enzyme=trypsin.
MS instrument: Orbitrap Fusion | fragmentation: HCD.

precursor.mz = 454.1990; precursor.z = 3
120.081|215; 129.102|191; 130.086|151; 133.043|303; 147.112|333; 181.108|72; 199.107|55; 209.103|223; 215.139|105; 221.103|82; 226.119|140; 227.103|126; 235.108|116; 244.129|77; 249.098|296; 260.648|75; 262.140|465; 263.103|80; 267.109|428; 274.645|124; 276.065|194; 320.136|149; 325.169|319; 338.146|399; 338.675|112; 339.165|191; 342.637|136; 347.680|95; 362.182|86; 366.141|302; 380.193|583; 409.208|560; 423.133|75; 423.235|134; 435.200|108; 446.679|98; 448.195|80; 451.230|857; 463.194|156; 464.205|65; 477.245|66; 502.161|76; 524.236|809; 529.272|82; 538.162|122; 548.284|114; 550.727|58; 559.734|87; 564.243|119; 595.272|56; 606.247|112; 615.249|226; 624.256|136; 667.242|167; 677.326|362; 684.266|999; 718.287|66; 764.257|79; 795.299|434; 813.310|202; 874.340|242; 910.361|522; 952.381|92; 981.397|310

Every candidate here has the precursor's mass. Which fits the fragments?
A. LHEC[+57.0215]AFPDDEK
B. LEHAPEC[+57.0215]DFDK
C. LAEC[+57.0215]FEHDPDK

The answer is LEHAPEC[+57.0215]DFDK, option B. Ion types: b and y; matched: 4 for A, 19 for B and 3 for C.

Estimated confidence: very high
Peak assignments:
* 147.112 = y1
* 262.140 = y2
* 409.208 = y3
* 524.236 = y4
* 684.266 = y5
* 342.637 = y5^2
* 813.310 = y6
* 910.361 = y7
* 981.397 = y8
* 559.734 = y9^2
* 624.256 = y10^2
* 380.193 = b3
* 451.230 = b4
* 226.119 = b4^2
* 548.284 = b5
* 274.645 = b5^2
* 677.326 = b6
* 339.165 = b6^2
* 952.381 = b8
* 129.102 = y1-H2O
* 130.086 = y1-NH3
* 244.129 = y2-H2O
* 667.242 = y5-NH3
* 795.299 = y6-H2O
* 446.679 = y7-H2O^2
* 550.727 = y9-H2O^2
* 615.249 = y10-H2O^2
* 362.182 = b3-H2O
* 215.139 = a2
* 423.235 = a4
* 448.195 = parent-H2O^3
* 181.108 = int HA-CO
* 199.107 = int PE-CO
* 209.103 = int HA
* 227.103 = int PE
* 235.108 = int DF-CO
* 249.098 = int EH-H2O
* 263.103 = int DF
* 267.109 = int EH
* 276.065 = int C[+57.0215]D
* 320.136 = int EHA-H2O
* 338.146 = int EHA
* 423.133 = int C[+57.0215]DF
* 435.200 = int EHAP
* 502.161 = int PEC[+57.0215]D
* 538.162 = int C[+57.0215]DFD
* 764.257 = int PEC[+57.0215]DFD
* 120.081 = immonium F
* 133.043 = immonium C(cam)